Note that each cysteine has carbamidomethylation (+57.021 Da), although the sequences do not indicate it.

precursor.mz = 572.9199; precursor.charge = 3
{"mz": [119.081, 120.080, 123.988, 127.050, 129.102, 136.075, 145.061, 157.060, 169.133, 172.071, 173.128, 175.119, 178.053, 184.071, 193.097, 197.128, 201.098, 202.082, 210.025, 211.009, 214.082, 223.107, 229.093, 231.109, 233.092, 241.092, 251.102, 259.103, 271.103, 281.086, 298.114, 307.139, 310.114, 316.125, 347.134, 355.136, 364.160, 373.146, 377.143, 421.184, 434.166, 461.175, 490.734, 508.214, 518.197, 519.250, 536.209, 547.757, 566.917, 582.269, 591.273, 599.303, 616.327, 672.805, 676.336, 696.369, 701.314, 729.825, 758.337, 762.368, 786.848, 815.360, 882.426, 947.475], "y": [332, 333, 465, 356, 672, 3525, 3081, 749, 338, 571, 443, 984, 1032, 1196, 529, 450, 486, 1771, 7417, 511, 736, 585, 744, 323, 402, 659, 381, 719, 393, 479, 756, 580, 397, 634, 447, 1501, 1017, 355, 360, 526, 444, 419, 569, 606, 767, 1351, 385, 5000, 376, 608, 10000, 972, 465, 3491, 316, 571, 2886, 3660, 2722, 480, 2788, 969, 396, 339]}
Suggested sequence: SGGGGGYSGGGGSYGGGGGRR [99%]
Modifications: none
Precursor error: +1.1 ppm
Bonds covered: 12 of 20
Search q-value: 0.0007
Order not shown by the fragments: G11-Y14, G15-R20
Fragment matches: 175.119 = y1; 616.327 = y7; 490.734 = y11 2+; 519.250 = y12 2+; 547.757 = y13 2+; 591.273 = y14 2+; 672.805 = y15 2+; 701.314 = y16 2+; 729.825 = y17 2+; 758.337 = y18 2+; 786.848 = y19 2+; 815.360 = y20 2+; 145.061 = b2; 202.082 = b3; 259.103 = b4; 316.125 = b5; 373.146 = b6; 536.209 = b7; 599.303 = y7-NH3; 762.368 = y8-NH3; 582.269 = y14-H2O 2+; 127.050 = b2-H2O; 184.071 = b3-H2O; 241.092 = b4-H2O; 298.114 = b5-H2O; 355.136 = b6-H2O; 518.197 = b7-H2O; 231.109 = a4; 508.214 = a7; 566.917 = precursor-H2O 3+; 172.071 = internal-GGG; 223.107 = internal-YS-CO; 229.093 = internal-GGGG; 233.092 = internal-YS-H2O; 251.102 = internal-YS; 136.075 = imm(Y)

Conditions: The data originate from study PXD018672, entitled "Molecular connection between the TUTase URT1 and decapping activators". The sample analysed here came from Arabidopsis thaliana. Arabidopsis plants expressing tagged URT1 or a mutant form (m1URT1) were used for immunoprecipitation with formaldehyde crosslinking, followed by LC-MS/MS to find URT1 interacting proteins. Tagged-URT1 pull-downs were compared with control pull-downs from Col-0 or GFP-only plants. The digestion used trypsin.